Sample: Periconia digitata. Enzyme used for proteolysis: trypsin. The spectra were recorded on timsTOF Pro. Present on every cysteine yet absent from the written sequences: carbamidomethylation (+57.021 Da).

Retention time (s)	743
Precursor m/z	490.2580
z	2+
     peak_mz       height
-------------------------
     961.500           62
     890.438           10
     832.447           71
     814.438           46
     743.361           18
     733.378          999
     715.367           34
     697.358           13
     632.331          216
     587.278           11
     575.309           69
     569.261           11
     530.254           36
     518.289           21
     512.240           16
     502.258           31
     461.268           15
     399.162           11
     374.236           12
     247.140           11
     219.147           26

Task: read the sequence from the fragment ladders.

The precursor at m/z 490.2580, charge 2+, has a neutral mass of 978.501 Da.

y series, C-terminal residue first, counted from water plus a proton (19.018):
y? 374.236: +355.218 = a gap that this step does not resolve
y? 461.268: +87.032 = S
y? 518.289: +57.021 = G
y? 575.309: +57.020 = G
y? 632.331: +57.022 = G
y? 733.378: +101.047 = T
y? 832.447: +99.069 = V
The gap from the last y ion to the whole peptide (MH+) is 147.06, which corresponds to F

That gives FVTGGGS<gap 355.218>; these steps do not settle the rest.

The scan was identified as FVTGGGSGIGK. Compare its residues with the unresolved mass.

355.218 = GIGK (calculated 355.222)
The peptide's calculated mass is 978.513 Da.

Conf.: very high
Fragment matches: 219.147 -> a2+; 247.140 -> b2+; 374.236 -> y4+; 461.268 -> y5+; 518.289 -> y6+; 575.309 -> y7+; 632.331 -> y8+; 715.367 -> y9-H2O+; 733.378 -> y9+; 814.438 -> y10-H2O+; 832.447 -> y10+